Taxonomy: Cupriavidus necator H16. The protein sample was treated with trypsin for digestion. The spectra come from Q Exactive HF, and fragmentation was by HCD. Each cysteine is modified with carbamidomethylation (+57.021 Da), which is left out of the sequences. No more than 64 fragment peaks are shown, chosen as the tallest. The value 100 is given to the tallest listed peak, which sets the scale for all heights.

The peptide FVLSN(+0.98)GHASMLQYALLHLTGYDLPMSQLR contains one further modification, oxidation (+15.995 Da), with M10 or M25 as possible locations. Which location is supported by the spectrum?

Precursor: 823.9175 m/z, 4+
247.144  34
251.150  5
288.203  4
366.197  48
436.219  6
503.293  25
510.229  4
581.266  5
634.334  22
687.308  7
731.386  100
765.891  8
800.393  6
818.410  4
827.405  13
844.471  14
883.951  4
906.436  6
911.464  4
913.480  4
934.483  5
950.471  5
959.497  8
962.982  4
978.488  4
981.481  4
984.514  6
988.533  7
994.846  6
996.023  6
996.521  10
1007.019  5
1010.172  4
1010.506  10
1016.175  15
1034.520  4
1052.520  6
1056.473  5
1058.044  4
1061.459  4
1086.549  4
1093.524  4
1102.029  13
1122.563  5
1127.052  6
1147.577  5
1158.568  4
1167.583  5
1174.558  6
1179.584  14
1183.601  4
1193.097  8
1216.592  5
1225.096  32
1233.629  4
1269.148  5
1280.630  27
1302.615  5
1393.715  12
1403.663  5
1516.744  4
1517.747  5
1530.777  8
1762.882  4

Result: site M10, FVLSN(+0.98)GHASM(+15.99)LQYALLHLTGYDLPMSQLR. Evidence: y6 2+ at 366.197, y6 at 731.386 and y11 at 1280.630. Fits M10. Does not fit M25.

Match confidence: 0.90
Peak assignments:
mz,ion
247.144,b2
251.150,int(LH)
288.203,y2
366.197,y6 2+
503.293,y4
634.334,y5
731.386,y6
765.891,y13 2+
827.405,b8
844.471,y7
950.471,b17 2+
959.497,y8
978.488,y26 3+
996.023,y17 2+
996.521,y17 2+ 13C
1007.019,b18 2+
1016.175,y27 3+
1122.563,y9
1158.568,b21-H2O 2+
1167.583,b21 2+
1174.558,b11
1179.584,y10
1216.592,b22-NH3 2+
1225.096,b22 2+
1233.629,y21 2+
1269.148,y22 2+
1280.630,y11
1302.615,b12
1393.715,y12
1530.777,y13
1762.882,b16